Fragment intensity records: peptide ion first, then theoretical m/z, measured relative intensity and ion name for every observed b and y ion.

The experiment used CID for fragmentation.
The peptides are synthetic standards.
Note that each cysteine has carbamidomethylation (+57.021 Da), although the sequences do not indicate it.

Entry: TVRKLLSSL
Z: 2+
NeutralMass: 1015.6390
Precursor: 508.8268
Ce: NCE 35
mzs: [201.123, 219.134, 243.163, 299.705, 306.166, 330.718, 356.247, 357.224, 399.763, 408.769, 419.250, 443.279, 458.303, 485.319, 532.334, 598.404, 660.429, 711.488, 798.520, 816.530, 885.552]
intensities: [22, 22, 2, 2, 15, 1, 10, 15, 33, 17, 5, 48, 6, 48, 2, 50, 12, 100, 29, 18, 4]
ann: ["b2", "y2", "b4^2+", "b5^2+", "y3", "y6^2+", "b6^2+", "b3", "b7^2+", "y7^2+", "y4", "b8^2+", "y8^2+", "b4", "y5", "b5", "y6", "b6", "b7", "y7", "b8"]

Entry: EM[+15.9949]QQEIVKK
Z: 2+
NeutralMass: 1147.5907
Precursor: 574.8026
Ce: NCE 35
mzs: [244.184, 275.208, 277.085, 374.276, 405.144, 436.764, 487.360, 501.750, 510.281, 533.202, 616.403, 662.245, 744.461, 775.329, 872.520, 874.398, 1002.492, 1019.555]
intensities: [3, 50, 14, 75, 6, 14, 48, 18, 100, 17, 40, 14, 36, 19, 55, 46, 22, 8]
ann: ["y4^2+", "y2", "b2", "y3", "b3", "y7^2+", "y4", "b8^2+", "y8^2+", "b4", "y5", "b5", "y6", "b6", "y7", "b7", "b8", "y8"]

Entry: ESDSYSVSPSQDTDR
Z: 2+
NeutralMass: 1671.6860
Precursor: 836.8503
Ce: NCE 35
mzs: [290.146, 332.109, 391.194, 409.686, 419.141, 453.202, 506.221, 546.252, 582.204, 627.784, 634.279, 669.236, 671.299, 721.311, 728.813, 768.305, 772.329, 818.364, 855.337, 905.396, 952.389, 1004.464, 1039.422, 1091.496, 1167.480, 1254.560, 1282.507, 1341.592, 1383.555, 1456.619, 1498.582]
intensities: [1, 1, 1, 1, 2, 1, 3, 8, 4, 1, 2, 2, 1, 2, 1, 16, 1, 55, 5, 100, 1, 11, 1, 28, 2, 3, 1, 1, 1, 1, 1]
ann: ["y2", "b3", "y3", "y7^2+", "b4", "y8^2+", "y4", "y10^2+", "b5", "y11^2+", "y5", "b6", "y12^2+", "y6", "y13^2+", "b7", "y14^2+", "y7", "b8", "y8", "b9", "y9", "b10", "y10", "b11", "y11", "b12", "y12", "b13", "y13", "b14"]